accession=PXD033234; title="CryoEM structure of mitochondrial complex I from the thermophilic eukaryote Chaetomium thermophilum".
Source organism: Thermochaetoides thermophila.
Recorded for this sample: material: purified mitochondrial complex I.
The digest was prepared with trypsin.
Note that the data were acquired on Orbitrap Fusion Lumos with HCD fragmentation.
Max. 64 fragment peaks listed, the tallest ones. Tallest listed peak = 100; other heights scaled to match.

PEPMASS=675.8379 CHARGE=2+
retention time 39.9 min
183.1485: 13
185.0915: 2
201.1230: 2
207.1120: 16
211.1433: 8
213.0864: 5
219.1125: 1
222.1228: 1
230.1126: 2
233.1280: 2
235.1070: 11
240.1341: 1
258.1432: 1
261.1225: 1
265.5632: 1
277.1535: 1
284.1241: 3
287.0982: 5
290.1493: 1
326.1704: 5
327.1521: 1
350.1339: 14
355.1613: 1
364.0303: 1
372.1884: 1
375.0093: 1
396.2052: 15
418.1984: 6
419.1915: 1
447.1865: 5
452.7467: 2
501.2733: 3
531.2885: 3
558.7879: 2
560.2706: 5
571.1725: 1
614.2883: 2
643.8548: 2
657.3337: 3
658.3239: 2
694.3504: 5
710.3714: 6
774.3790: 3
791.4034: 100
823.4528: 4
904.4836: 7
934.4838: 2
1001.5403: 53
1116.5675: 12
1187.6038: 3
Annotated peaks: y4 (531.2885); y5 +Y (694.3504); y6 +P (791.4034); y6++ (396.2052); y7 +L (904.4836); y7++ (452.7467); y8 +P (1001.5403); y8++ (501.2733); y9 +D (1116.5675); y9++ (558.7879); y10 +A (1187.6038); b2 +YA (235.1070); b3 +D (350.1339); b4 +P (447.1865); b5 +L (560.2706); y6-NH3 (774.3790); a2 (207.1120); a4 (419.1915); PL-CO internal (183.1485); DP-CO internal (185.0915); PL internal (211.1433); DP internal (213.0864); PY-CO internal (233.1280); PY internal (261.1225); YL internal (277.1535); ADP internal (284.1241); DPL internal (326.1704)
First choice: YADPLPYLNER
Reliability: 99%
Chemical formula: C62H91N15O19
Theoretical neutral mass: 1349.6616 Da
Precursor error: -0.2 ppm
Bond coverage: 7 of 10
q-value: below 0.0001
Protein: Uncharacterized protein (CTHT_0009840, G0S0F5)
Location: 24-34
Species: Chaetomium thermophilum
Order taken from the database: L8-R11